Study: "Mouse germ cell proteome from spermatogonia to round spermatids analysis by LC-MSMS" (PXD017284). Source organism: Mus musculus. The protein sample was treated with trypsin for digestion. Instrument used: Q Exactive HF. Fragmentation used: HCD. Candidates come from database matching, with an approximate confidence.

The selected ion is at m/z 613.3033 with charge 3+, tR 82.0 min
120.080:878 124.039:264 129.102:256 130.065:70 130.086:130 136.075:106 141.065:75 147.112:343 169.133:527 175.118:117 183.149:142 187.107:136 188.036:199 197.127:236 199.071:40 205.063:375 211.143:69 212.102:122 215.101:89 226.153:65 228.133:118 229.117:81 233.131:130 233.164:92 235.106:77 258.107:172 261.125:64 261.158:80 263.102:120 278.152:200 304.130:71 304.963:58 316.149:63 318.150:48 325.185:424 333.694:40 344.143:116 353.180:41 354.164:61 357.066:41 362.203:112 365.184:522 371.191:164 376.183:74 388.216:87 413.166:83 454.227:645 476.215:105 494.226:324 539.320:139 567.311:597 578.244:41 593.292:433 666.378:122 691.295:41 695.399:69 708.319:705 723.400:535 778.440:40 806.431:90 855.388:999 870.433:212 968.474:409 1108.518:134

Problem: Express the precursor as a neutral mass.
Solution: The calculation (m/z − 1.00728) × 3 returns 1836.888 Da.

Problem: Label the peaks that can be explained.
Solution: y1 +K (147.112); y2 +M (278.152); y3 +S (365.184); y4 +E (494.226); y5 +V (593.292); y6 +D (708.319); y7 +F (855.388); y8 +I (968.474); b2 +PV (197.127); b3 +Q (325.185); b4 +E (454.227); b5 +L (567.311); b6 +V (666.378); b7 +G (723.400); b8 +M[Oxidation] (870.433); y1-H2O (129.102); y1-NH3 (130.086); y2-NH3 (261.125); y4-H2O (476.215); y6-NH3 (691.295); a2 (169.133); a5 (539.320); internal DV-CO (187.107); internal GM[Oxidation] (205.063); internal DV (215.101); internal VQ (228.133); internal VE (229.117); internal IF-CO (233.164); internal FD-CO (235.106); internal QE (258.107); internal IF (261.158); internal FD (263.102); internal VGM[Oxidation] (304.130); internal VES (316.149); internal DVE (344.143); internal QEL-H2O (353.180); internal QEL (371.191); internal IFD (376.183); F immonium (120.080)

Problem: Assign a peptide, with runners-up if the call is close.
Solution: PVQELVGM[Oxidation]IFDVESMK (99%)

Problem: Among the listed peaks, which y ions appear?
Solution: y1, y2, y3, y4, y5, y6, y7 and y8.

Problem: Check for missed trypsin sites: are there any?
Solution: No missed cleavages.

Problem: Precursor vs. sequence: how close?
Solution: Calculated m/z: 613.3073; error: -6.6 ppm.